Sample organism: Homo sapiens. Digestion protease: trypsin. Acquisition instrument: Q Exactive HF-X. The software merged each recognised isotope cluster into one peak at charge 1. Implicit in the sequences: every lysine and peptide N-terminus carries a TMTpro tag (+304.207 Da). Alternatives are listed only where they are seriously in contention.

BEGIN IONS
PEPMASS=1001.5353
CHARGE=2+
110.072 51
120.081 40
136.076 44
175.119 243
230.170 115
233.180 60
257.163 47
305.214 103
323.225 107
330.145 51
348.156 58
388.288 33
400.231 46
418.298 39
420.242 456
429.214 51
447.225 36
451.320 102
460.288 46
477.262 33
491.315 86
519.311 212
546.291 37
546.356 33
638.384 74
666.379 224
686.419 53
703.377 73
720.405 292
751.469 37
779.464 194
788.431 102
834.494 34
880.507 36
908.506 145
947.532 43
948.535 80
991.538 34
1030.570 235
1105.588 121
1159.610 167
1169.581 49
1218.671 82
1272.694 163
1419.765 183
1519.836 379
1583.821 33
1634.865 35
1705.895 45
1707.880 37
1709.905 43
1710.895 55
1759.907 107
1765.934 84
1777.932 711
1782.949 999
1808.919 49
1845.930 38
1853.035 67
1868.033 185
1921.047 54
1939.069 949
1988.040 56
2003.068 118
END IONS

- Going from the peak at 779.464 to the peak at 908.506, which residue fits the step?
  The gap comes to 129.042. The residue that fits is glutamate (E), residue mass 129.043.

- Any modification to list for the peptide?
  Yes. What should be reported: oxidation on M6.

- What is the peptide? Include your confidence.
  DVFLEM[Oxidation]NIPYSVVR
How sure: 0.99
Other candidates: none found

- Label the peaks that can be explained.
  immonium F at 120.081 | immonium Y at 136.076 | y1 at 175.119 | y2-NH3 at 257.163 | intact tag at 305.214 | internal PYS-H2O at 330.145 | internal PYS at 348.156 | b1 at 420.242 | internal PYSV at 447.225 | y4 at 460.288 | a2 at 491.315 | b2 at 519.311 | internal PYSVV at 546.291 | a3 at 638.384 | b3 at 666.379 | y6-NH3 at 703.377 | y6 at 720.405 | a4 at 751.469 | b4 at 779.464 | a5 at 880.507 | b5 at 908.506 | y8 at 947.532 | b6-CH4SO at 991.538 | y9-CH4SO at 1030.570 | b7-CH4SO at 1105.588 | y10-CH4SO at 1159.610 | b7 at 1169.581 | b8-CH4SO at 1218.671 | y11-CH4SO at 1272.694 | y12-CH4SO at 1419.765

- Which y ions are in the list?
  y1, y4, y6 and y8.